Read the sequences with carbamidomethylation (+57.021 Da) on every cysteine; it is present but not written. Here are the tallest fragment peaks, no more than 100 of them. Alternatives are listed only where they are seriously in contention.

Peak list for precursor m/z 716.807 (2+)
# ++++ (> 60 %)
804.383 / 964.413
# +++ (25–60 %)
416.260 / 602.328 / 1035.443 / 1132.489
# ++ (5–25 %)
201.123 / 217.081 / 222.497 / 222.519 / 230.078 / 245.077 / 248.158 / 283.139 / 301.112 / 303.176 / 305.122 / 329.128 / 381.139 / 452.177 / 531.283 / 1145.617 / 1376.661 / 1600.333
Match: ADNPACSDADLQR
Confidence in the match: confident
Chemical formula: C55H89N19O24S
Calculated mass: 1431.6049 Da
Share of listed intensity explained: 77%
Cleavages seen: 8 of 12
Source protein: Eukaryotic translation initiation factor 3 subunit A (TIF32, A0A8S8ZVP5)
Location: 345-357
Species: Sordaria macrospora
Precursor neutral mass: 1431.599 Da
Order not shown by the fragments: A1-N3, S7-D8, Q12-R13
Fragment annotation: y8 (964.413), y7 (804.383), y10 (1132.489), y9 (1035.443), y3 (416.260), y5 (602.328), b3 (301.112), b5-NH3 (452.177), internal PAC (329.128), y2 (303.176), internal NPA (283.139), internal DN (230.078), b4-NH3 (381.139), y4 (531.283)

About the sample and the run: The sample was obtained from Sordaria macrospora. The enzyme used for digestion was trypsin. Spectrometer: Q Exactive HF. Note that fragments of known charge are reported as if singly charged.